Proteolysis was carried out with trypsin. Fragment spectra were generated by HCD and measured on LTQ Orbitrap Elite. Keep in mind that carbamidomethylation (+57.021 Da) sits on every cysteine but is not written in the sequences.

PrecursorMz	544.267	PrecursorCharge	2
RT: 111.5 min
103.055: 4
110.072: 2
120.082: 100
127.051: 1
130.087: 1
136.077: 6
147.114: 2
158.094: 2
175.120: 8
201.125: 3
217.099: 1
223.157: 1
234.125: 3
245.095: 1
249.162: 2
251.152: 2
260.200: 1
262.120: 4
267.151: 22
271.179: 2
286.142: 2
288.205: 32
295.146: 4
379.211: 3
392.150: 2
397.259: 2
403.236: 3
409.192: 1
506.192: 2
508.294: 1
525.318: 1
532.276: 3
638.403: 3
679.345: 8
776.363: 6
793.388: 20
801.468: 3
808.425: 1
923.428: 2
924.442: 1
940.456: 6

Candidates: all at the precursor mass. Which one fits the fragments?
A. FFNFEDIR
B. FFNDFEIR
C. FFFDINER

A

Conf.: 0.99
Fragment ions: 120.082 is F immonium, 158.094 is y_1-NH3, 175.120 is y_1, 234.125 is int. FN-CO, 262.120 is int. FN, 267.151 is a_2, 271.179 is y_2-NH3, 288.205 is y_2, 295.146 is b_2, 392.150 is int. FED, 403.236 is y_3, 409.192 is b_3, 506.192 is int. NFED, 532.276 is y_4, 679.345 is y_5, 776.363 is y_6-NH3, 793.388 is y_6, 923.428 is y_7-NH3, 940.456 is y_7